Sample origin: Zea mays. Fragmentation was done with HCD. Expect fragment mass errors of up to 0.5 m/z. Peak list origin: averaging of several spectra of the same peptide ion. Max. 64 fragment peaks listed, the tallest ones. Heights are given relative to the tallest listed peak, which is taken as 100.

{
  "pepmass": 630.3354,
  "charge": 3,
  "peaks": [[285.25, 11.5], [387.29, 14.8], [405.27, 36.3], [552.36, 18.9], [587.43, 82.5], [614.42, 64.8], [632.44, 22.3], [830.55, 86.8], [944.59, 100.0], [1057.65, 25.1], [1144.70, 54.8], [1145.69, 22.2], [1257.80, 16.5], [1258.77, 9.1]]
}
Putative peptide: QFEQVLSLNSGVGHFVK [0.90]
Calculated mass: 1887.9843 Da
Matched intensity: 97%
Bonds covered: 7 of 16
Residues whose order the peaks leave open: Q1-E3, Q4-V5, S10-V12, G13-K17
Fragment matches: 944.59 (y9), 830.55 (y8), 587.43 (y5), 614.42 (b5-H2O), 1144.70 (y11), 405.27 (b3), 1057.65 (y10), 632.44 (b5), 1145.69 (y11 13C), 1257.80 (y12), 387.29 (b3-H2O), 285.25 (y5-H2O++), 1258.77 (y12 13C)